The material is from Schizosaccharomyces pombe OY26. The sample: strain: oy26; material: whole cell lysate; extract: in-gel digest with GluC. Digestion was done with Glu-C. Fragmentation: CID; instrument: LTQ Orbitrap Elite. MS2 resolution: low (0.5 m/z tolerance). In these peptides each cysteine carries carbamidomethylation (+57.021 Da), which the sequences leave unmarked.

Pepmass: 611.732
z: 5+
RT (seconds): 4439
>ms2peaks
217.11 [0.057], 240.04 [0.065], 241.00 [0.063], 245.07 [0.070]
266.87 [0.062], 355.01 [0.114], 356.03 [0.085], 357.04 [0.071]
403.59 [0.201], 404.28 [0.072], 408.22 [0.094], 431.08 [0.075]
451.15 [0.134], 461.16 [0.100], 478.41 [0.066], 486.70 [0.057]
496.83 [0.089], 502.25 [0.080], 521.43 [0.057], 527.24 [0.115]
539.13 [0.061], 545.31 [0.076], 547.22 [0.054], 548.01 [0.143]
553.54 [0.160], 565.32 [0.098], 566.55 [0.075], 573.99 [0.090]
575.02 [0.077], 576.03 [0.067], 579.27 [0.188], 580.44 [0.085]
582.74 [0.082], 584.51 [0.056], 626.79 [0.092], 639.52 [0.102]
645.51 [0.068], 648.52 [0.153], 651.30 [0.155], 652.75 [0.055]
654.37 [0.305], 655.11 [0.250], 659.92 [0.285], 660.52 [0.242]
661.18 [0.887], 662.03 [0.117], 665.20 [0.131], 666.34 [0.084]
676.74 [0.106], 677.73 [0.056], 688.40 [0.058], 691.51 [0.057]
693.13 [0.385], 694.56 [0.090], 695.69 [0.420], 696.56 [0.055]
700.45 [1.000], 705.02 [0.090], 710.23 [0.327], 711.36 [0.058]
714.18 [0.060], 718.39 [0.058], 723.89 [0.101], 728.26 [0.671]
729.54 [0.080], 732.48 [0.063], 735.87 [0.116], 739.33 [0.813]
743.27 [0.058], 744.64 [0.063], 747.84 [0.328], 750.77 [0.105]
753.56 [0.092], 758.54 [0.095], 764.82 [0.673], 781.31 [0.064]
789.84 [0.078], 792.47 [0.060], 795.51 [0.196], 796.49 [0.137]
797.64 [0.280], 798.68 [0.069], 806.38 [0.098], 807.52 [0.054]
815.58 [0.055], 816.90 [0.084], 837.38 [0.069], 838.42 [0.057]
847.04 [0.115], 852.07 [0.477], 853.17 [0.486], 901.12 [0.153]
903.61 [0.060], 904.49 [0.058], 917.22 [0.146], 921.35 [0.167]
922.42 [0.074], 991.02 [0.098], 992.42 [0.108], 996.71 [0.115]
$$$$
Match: KEPFYVSKDKKDISAVNLADLNKRFE - 0.99
PTMs: none | Elemental formula: C138H220N36O42 | Observed mass: 3053.624 Da
Peak assignments:
| m/z | ion |
|---|---|
| 240.04 | b2-H2O |
| 355.01 | b3 |
| 451.15 | y3 |
| 496.83 | y8^2+ |
| 502.25 | b4 |
| 579.27 | y4 |
| 580.44 | y4 isotope |
| 654.37 | y17^3+ |
| 659.92 | y11^2+ |
| 665.20 | b5 |
| 693.13 | y5 |
| 739.33 | y13^2+ |
| 789.84 | b13^2+ |
| 795.51 | y14^2+ |
| 797.64 | y21^3+ |
| 806.38 | y6 |
| 807.52 | y6 isotope |
| 852.07 | y22^3+ |
| 853.17 | y15^2+ |
| 917.22 | y16^2+ |
| 921.35 | y7 |
| 922.42 | y7 isotope |
| 992.42 | y8 |